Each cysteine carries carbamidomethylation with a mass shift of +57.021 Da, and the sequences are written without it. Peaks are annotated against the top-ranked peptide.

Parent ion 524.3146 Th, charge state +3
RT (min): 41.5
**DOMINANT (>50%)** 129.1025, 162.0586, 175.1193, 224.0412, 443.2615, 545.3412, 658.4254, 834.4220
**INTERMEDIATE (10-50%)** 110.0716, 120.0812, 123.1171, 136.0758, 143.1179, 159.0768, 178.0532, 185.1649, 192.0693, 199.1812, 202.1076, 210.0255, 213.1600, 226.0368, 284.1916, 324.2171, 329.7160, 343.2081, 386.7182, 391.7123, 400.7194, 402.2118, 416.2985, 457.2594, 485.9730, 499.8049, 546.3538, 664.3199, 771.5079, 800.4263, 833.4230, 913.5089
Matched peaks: 159.08 a2, 175.12 y1, 329.72 y5(2+), 391.71 b7-H2O(2+), 400.72 b7(2+), 416.30 y3, 457.26 b8(2+), 485.97 y12(3+), 545.34 y4, 658.43 y5, 771.51 y6, 800.43 b7, 913.51 b8
Potential peptides: {"DAKRDTLLLELKR": "90%"}
PTMs: none; Formula: C68H123N21O21; Precursor mass error: +1.1 ppm; Matched intensity: 37%; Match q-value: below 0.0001

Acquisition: The digesting enzyme was trypsin. The fragmentation method was HCD, and the measurements were made on Q Exactive HF-X.